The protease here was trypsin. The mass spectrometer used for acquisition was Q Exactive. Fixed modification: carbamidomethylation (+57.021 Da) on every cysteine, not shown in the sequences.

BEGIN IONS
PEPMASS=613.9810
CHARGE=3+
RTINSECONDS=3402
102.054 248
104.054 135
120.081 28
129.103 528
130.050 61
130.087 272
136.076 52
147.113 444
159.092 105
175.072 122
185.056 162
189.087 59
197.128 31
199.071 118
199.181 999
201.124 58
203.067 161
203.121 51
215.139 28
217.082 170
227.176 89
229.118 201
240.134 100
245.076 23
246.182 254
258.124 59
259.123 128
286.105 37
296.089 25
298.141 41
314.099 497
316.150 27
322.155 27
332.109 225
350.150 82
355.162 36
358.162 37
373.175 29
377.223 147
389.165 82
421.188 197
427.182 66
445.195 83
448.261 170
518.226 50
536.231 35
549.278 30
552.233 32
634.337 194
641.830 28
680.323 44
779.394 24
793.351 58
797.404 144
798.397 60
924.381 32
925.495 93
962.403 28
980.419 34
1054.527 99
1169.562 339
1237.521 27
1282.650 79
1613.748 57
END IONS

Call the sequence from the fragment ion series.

The neutral mass of the precursor (m/z 613.9810, 3+) is 1838.921 Da.

y ions, from the C-terminus, starting at water plus a proton (19.018):
y1 147.113: +128.095 = K
y2 246.182: +99.069 = V
y3 377.223: +131.041 = M
y4 448.261: +71.038 = A
y5 634.337: +186.076 = W
y6 797.404: +163.067 = Y
y7 925.495: +128.091 = K
y8 1054.527: +129.032 = E
y9 1169.562: +115.035 = D
y10 1282.650: +113.088 = L/I
y ion 1613.748: +331.098 = a gap that this step does not resolve
What is left from the last y ion to MH+: 226.18 = maybe L/I + L/I

Reading, N- to C-terminus: [226.18 Da][331.098 Da]LDEKYWAMVK (unresolved stretches are given as masses). Leu and Ile weigh the same, so both are written L.

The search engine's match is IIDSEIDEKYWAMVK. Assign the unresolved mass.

226.18 = II (calculated 226.168)
331.098 = DSE (calculated 331.102)
The peptide's calculated mass is 1838.912 Da.

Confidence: almost certain
Fragment annotation: y1 147.113, y2 246.182, y3 377.223, y4 448.261, y5 634.337, y6 797.404, y7 925.495, y8 1054.527, y9 1169.562, y10 1282.650, y10++ 641.830, y13 1613.748, b2 227.176, y1-H2O 129.103, y1-NH3 130.087, a2 199.181, int. DS-CO 175.072, int. DS-H2O 185.056, int. SE-CO 189.087, int. SE-H2O 199.071, int. ID-CO 201.124, int. DS 203.067, int. SE 217.082, int. ID 229.118, int. DE 245.076, int. WA 258.124, int. IDS-H2O 298.141, int. DSE-H2O 314.099, int. IDS 316.150, int. YW-CO 322.155, int. DSE 332.109, int. YW 350.150, int. DEK-H2O 355.162, int. EID 358.162, int. DEK 373.175, int. WAM 389.165, int. YWA 421.188, int. IDSE 445.195, int. DEKY 536.231, immonium E 102.054, immonium M 104.054, immonium Y 136.076, immonium W 159.092